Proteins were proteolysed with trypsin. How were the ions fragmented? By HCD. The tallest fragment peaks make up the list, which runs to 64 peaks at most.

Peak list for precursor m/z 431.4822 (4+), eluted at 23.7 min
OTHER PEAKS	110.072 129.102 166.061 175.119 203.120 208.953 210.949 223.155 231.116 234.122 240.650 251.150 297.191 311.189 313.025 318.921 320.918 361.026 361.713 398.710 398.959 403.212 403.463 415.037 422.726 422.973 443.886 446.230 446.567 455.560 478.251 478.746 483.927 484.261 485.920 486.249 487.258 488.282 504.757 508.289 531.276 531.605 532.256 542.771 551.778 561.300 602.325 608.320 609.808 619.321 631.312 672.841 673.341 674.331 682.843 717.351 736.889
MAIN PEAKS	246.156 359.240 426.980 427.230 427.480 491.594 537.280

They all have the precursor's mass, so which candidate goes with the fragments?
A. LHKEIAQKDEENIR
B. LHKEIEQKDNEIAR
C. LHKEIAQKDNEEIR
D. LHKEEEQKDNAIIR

B, i.e. LHKEIEQKDNEIAR. The matched b and y ions number 10 for A, 19 for B, 10 for C and 8 for D.

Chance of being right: 99%
Annotated peaks: 110.072 is H immonium, 175.119 is y1, 223.155 is a2, 246.156 is y2, 251.150 is b2, 311.189 is b5++, 359.240 is y3, 403.212 is y13++++, 403.463 is y13++++ 13C, 426.980 is parent-H2O++++, 427.230 is parent-NH3++++, 427.480 is parent-NH3++++ 13C, 455.560 is b11+++, 478.251 is y8-H2O++, 478.746 is y8-NH3++, 487.258 is y8++, 488.282 is y4, 491.594 is y12+++, 508.289 is b4, 537.280 is y13+++, 542.771 is y9-H2O++, 551.778 is y9++, 561.300 is b9++, 602.325 is y5, 608.320 is y10++, 609.808 is b10-NH3++, 672.841 is y11++, 673.341 is y11++ 13C, 674.331 is b11-NH3++, 682.843 is b11++, 717.351 is y6, 736.889 is y12++